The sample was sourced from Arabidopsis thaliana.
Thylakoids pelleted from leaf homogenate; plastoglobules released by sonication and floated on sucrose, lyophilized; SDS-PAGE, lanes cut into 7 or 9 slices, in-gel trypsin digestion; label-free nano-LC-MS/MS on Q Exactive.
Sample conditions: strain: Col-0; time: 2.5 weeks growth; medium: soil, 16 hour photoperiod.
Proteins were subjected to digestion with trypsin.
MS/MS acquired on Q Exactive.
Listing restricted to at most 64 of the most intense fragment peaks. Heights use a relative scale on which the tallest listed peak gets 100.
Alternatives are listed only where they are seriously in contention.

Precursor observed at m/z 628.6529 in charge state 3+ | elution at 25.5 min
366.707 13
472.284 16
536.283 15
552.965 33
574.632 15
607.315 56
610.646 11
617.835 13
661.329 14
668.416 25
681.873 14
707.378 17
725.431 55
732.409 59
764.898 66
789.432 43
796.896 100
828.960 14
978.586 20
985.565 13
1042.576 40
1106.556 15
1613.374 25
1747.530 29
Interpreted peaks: y14 2+ at 796.896, y14-CH4SO 2+ at 764.898, y6 at 732.409, precursor-CH4SO 3+ at 607.315, y7-CH4SO at 725.431, y7 at 789.432, y10-CH4SO at 1042.576, y4-CH4SO at 472.284, y10 at 1106.556, y4 at 536.283, y12 2+ at 681.873, y11 2+ at 617.835, y6 2+ at 366.707
Rank 1: YKDDQKGM[Oxidation]IGPVM[Oxidation]ITR
Confidence: 0.90
Formula: C80H134N22O26S2 | Mass error: +4.6 ppm